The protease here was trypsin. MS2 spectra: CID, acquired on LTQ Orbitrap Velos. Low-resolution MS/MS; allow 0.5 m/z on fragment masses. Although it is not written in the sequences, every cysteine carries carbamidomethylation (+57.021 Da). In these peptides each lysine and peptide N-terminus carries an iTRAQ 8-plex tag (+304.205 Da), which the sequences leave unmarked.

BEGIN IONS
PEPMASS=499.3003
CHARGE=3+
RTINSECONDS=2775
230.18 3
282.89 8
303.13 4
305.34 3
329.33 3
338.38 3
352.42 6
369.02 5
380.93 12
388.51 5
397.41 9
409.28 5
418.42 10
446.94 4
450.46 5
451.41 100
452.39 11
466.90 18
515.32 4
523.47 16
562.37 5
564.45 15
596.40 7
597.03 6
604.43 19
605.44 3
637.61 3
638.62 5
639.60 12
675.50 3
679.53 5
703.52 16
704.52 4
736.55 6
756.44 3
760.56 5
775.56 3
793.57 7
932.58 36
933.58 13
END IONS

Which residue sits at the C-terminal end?
The residue is lysine (K).

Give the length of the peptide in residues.
The peptide has 9 residues.

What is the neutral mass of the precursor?
M = (m/z − 1.00728) × 3 = 1494.879 Da.

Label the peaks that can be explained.
451.41 [y1+] | 932.58 [b7+] | 604.43 [b3+] | 466.90 [b7++] | 523.47 [b8++] | 703.52 [b4+] | 564.45 [y2+] | 933.58 [b7+ isotope] | 380.93 [b5++] | 452.39 [y1+ isotope] | 418.42 [b1+] | 397.41 [y5++] | 282.89 [y2++] | 793.57 [y5+] | 736.55 [y4+] | 352.42 [b4++] | 760.56 [b5+] | 679.53 [y3+] | 409.28 [b6++] | 369.02 [y4++] | 446.94 [y6++] | 704.52 [b4+ isotope] | 605.44 [b3+ isotope] | 775.56 [y5-H2O+]

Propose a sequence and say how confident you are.
LADVGGDLK
Probability: 99%
Not ruled out: none found

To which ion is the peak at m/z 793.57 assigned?
The peak at m/z 793.57 is the ion y5+, which here means the last 5 residues (GGDLK), charge 1+.

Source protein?
Synergin gamma (Synrg, Q9JKC9, Rattus norvegicus), residues 932 to 940.